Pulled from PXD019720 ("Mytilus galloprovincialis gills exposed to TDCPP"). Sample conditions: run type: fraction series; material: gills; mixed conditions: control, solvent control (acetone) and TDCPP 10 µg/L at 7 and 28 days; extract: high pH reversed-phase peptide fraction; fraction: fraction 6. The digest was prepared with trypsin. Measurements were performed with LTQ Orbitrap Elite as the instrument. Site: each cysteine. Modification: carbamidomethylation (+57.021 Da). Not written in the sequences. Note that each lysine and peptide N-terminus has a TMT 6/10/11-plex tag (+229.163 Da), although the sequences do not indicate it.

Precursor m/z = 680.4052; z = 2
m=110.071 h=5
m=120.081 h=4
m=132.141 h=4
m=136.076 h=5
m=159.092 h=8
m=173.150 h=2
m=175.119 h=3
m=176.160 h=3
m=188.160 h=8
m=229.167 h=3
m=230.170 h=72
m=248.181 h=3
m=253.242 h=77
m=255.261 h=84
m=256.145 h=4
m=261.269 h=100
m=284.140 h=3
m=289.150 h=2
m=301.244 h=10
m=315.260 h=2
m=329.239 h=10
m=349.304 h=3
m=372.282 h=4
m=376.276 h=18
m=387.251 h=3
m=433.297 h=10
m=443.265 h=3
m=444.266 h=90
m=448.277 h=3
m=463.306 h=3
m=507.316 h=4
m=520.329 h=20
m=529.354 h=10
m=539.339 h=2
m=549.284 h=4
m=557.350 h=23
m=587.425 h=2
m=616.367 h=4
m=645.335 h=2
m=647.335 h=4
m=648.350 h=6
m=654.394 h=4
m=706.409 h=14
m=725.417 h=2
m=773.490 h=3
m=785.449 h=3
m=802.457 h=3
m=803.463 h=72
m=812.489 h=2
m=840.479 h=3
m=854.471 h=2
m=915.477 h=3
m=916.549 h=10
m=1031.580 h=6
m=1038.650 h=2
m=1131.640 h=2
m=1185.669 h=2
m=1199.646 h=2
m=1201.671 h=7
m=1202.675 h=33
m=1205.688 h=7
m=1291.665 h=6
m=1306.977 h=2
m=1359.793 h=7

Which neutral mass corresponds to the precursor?
From (m/z − 1.00728) × 2 we get 1358.796 Da.

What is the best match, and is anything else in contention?
VDIPWSGK (prob. 0.99)

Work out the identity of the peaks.
y1 376.276, y2 433.297, y3 520.329, y4 706.409, y5 803.463, y6 916.549, y7 1031.580, b1 329.239, b2 444.266, b3 557.350, b5 840.479, y5-H2O 785.449, b3-H2O 539.339, a1 301.244, a3 529.354, a5 812.489, immonium W 159.092, intact tag 230.170

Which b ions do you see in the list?
b1, b2, b3 and b5.

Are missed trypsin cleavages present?
None were missed.